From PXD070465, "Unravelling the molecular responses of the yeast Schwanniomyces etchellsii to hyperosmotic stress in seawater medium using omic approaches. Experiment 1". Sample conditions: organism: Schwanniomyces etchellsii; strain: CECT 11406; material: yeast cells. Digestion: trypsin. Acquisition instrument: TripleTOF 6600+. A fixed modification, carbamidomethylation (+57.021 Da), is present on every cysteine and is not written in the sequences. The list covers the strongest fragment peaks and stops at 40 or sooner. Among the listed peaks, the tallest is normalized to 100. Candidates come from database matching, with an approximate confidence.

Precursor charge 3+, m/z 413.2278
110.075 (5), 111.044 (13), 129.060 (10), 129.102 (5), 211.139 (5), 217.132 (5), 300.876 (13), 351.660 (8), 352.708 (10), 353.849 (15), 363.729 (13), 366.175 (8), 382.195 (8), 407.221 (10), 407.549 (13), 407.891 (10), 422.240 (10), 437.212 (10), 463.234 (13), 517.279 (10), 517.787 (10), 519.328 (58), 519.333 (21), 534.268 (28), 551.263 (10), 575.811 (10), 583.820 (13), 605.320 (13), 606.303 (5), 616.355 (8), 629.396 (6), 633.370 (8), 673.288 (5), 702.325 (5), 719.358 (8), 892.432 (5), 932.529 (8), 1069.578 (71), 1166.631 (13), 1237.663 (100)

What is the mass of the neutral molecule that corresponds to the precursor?
1236.662 Da; that is (m/z − 1.00728) times 3.

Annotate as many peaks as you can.
519.33 -> y4; 633.37 -> y5; 352.71 -> y6 2+; 1069.58 -> y9; 1166.63 -> y10; 583.82 -> y10 2+; 534.27 -> b5; 129.10 -> y1-H2O; 702.33 -> b7-NH3; 351.66 -> b7-NH3 2+; 407.22 -> precursor-H2O 3+; 407.55 -> precursor-NH3 3+; 1237.66 -> precursor; 366.18 -> internal HLD; 437.21 -> internal HLDA

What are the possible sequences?
* APHLDANPFKK (very strong)

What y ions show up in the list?
y4, y5, y6, y9 and y10.

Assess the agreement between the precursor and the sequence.
From the calculated m/z, 413.2278, an error of +0.1 ppm follows.

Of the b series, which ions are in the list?
b5.

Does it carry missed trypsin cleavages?
Count: 1. Location: after K10.